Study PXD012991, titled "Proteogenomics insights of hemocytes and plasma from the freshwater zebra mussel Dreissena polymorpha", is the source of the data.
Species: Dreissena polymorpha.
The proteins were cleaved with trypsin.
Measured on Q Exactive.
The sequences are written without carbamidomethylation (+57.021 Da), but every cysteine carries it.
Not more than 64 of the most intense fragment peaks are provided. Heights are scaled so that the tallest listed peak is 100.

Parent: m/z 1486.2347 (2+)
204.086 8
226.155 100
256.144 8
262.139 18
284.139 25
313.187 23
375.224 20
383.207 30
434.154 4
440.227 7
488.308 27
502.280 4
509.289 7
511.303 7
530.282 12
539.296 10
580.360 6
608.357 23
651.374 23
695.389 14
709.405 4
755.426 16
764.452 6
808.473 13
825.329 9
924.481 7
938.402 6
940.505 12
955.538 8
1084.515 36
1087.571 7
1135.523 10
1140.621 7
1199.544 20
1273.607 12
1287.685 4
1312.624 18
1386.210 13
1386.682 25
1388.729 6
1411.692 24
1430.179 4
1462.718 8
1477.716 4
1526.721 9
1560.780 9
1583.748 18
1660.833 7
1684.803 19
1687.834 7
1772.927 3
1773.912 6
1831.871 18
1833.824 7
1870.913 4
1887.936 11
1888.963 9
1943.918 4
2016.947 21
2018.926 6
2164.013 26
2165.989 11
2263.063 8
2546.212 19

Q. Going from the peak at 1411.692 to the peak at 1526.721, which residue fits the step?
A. The interval measures 115.029 and matches aspartate (D), residue mass 115.027.

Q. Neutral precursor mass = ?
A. 2970.455 Da; that is (m/z − 1.00728) times 2.

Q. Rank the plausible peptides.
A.
  ISPKPWVFGQFTGDVLDCCLYLLDK | 0.99

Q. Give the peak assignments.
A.
262.139,y2
375.224,y3
488.308,y4
651.374,y5
764.452,y6
924.481,y7
1084.515,y8
1199.544,y9
1312.624,y10
1411.692,y11
1526.721,y12
1583.748,y13
1684.803,y14
1831.871,y15
2016.947,y17
2164.013,y18
2263.063,y19
2546.212,y21
1273.607,y21(2+)
709.405,b6
808.473,b7
955.538,b8
1140.621,b10
1287.685,b11
1388.729,b12
1560.780,b14
1772.927,b16
1887.936,b17
1870.913,b17-NH3
1477.716,precursor-NH3(2+)
226.155,internal PK
256.144,internal PW-CO
284.139,internal PW
313.187,internal SPK
383.207,internal PWV
434.154,internal CCL
509.289,internal PKPW
511.303,internal KPWV
608.357,internal PKPWV
755.426,internal PKPWVF

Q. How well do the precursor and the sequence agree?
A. Calculation gives m/z 1486.2403, hence an error of -3.7 ppm.

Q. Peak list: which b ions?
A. b6, b7, b8, b10, b11, b12, b14, b16 and b17.

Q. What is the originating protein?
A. Transglutaminase-like domain-containing protein (DPMN_092278, A0A9D4L232), residues 257 to 281 (other genes whose proteins hold it: 2).